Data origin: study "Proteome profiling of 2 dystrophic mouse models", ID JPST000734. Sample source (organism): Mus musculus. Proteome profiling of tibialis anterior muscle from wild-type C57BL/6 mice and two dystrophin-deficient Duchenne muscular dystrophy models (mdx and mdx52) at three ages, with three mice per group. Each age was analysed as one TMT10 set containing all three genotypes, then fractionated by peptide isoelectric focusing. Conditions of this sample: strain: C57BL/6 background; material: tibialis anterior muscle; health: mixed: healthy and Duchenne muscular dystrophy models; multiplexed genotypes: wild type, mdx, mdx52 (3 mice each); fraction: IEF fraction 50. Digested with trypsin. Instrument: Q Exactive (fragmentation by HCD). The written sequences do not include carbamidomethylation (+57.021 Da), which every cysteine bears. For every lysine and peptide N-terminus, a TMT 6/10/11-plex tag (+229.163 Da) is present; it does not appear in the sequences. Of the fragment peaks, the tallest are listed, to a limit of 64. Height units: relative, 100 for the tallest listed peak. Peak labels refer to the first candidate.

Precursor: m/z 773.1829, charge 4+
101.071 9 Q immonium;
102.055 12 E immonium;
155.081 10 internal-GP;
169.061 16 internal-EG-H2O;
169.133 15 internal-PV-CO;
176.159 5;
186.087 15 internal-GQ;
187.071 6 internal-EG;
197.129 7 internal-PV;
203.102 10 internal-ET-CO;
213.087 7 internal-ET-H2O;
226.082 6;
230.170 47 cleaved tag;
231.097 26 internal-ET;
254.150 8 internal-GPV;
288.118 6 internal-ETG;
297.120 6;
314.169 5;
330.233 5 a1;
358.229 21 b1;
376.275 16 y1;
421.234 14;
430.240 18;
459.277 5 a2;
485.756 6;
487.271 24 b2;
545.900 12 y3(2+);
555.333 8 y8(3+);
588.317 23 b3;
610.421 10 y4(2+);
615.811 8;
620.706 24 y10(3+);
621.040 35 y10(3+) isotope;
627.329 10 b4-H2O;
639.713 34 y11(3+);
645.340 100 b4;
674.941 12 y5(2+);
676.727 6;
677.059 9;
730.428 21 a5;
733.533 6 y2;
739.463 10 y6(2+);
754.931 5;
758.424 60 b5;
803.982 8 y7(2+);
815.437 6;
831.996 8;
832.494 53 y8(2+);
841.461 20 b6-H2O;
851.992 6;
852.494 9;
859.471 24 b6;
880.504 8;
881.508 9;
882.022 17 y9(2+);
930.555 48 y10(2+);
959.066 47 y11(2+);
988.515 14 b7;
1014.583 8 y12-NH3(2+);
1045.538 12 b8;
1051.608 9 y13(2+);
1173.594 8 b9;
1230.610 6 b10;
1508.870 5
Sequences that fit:
1. QETGITEGQGPVGEEEEKKK (99%)
Theoretical neutral mass: 3088.7063 Da; Precursor mass error: -1.2 ppm; Backbone bonds with an ion: 19 of 19; Protein match: Density-regulated protein (Denr, Q9CQJ6); Precursor neutral mass: 3088.702 Da; Order not shown by the fragments: none